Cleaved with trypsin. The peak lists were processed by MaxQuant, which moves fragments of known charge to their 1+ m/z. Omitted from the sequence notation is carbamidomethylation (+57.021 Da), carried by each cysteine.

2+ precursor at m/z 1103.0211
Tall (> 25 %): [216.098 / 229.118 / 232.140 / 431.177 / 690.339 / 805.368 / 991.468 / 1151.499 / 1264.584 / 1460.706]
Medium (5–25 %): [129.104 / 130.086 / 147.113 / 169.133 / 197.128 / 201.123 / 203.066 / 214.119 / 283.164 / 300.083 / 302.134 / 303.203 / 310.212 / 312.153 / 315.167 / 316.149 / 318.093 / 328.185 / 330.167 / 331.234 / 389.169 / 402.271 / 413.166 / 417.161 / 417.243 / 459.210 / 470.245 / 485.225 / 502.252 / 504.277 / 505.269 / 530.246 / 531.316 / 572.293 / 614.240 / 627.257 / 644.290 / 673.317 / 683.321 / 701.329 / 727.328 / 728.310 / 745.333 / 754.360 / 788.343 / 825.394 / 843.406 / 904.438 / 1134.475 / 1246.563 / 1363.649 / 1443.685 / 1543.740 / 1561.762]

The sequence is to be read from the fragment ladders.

A precursor at m/z 1103.0211 with charge 2+ means a neutral mass of 2204.028 Da.

y ions: C-terminus first, starting mass water plus a proton (19.018):
y1 147.113: +128.095 = K
y? 303.203: +156.090 = possibly R, or G + V (order not shown)
y? 417.243: +114.040 = N
y? 504.277: +87.034 = S
y? 690.339: +186.062 = possibly W, or A + D, or E + G (order not shown)
y? 805.368: +115.029 = possibly D
y? 904.438: +99.070 = V
y? 991.468: +87.030 = S
y? 1151.499: +160.031 = C(+57.02)
y? 1264.584: +113.085 = L/I
y? 1363.649: +99.065 = V
y? 1460.706: +97.057 = P
y? 1561.762: +101.056 = T
From the last y ion up to MH+: 643.27 = unidentified residues

Stepping through the b ions from the N-terminus, beginning from a proton (1.007):
b2 229.118: +228.111 = possibly D + L/I, or E + V, or M + P (order not shown)
b3 316.149: +87.031 = S
b4 431.177: +115.028 = D
b5 530.246: +99.069 = V
b6 644.290: +114.044 = N
b7 745.333: +101.043 = T

The steps fix [228.111]SDVNTPVLCSV[115.029][186.062]SN[156.090]K, where a mass stands for residues that they leave open. I and L are not distinguished.

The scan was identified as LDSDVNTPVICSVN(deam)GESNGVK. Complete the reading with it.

228.111 = LD (calculated 228.111)
115.029 = N(deam) (calculated 115.027)
186.062 = GE (calculated 186.064)
156.090 = GV (calculated 156.090)
Calculated mass 2204.027 Da; observed 2204.028 Da.

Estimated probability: 99%
What each peak is:
147.11 → y1+
303.20 → y3+
417.24 → y4+
504.28 → y5+
690.34 → y7+
805.37 → y8+
904.44 → y9+
991.47 → y10+
1151.50 → y11+
1264.58 → y12+
1363.65 → y13+
1460.71 → y14+
1561.76 → y15+
229.12 → b2+
316.15 → b3+
431.18 → b4+
530.25 → b5+
644.29 → b6+
745.33 → b7+
130.09 → y1-NH3+
673.32 → y7-NH3+
788.34 → y8-NH3+
1134.48 → y11-NH3+
1246.56 → y12-H2O+
1443.69 → y14-NH3+
1543.74 → y15-H2O+
413.17 → b4-H2O+
627.26 → b6-NH3+
727.33 → b7-H2O+
728.31 → b7-NH3+
201.12 → a2+
502.25 → a5+
169.13 → int. PV-CO
197.13 → int. PV
203.07 → int. DS
214.12 → int. VN
216.10 → int. NT
300.08 → int. DSD-H2O
302.13 → int. SDV
310.21 → int. PVI
315.17 → int. VNT
318.09 → int. DSD
417.16 → int. DSDV
470.25 → int. PVIC